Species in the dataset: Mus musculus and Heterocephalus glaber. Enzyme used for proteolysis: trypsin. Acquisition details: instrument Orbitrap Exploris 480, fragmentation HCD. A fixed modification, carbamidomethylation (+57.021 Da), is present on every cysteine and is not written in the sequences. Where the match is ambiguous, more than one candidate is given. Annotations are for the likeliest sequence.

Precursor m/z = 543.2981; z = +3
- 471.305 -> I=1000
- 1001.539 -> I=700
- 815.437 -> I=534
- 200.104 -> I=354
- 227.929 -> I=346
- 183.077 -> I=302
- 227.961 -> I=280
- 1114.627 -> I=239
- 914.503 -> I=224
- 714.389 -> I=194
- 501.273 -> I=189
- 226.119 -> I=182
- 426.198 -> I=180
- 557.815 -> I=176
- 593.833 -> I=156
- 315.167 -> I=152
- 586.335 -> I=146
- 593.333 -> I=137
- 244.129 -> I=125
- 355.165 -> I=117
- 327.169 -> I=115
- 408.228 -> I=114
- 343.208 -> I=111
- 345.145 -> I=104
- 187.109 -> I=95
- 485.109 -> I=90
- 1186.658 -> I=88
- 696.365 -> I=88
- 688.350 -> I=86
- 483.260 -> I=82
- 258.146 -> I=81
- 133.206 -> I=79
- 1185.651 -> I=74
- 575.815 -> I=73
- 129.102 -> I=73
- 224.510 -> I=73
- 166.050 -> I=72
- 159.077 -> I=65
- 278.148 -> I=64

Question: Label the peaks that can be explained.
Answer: [(129.102, "y1-H2O"), (183.077, "b2-NH3"), (187.109, "internal SV"), (200.104, "b2"), (226.119, "internal GSV-H2O"), (244.129, "internal GSV"), (258.146, "internal SVA"), (315.167, "internal GSVA"), (408.228, "y7²⁺"), (426.198, "b5-NH3"), (471.305, "y4"), (501.273, "y9²⁺"), (557.815, "y10²⁺"), (586.335, "y5"), (593.333, "y11²⁺"), (593.833, "y11²⁺ M+1"), (696.365, "b8-H2O"), (714.389, "b8"), (815.437, "y7"), (914.503, "b10"), (1001.539, "y9"), (1114.627, "y10"), (1185.651, "y11"), (1186.658, "y11 M+1")]

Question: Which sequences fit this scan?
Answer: {"AQGSVALSVTQDPARK": "99%"}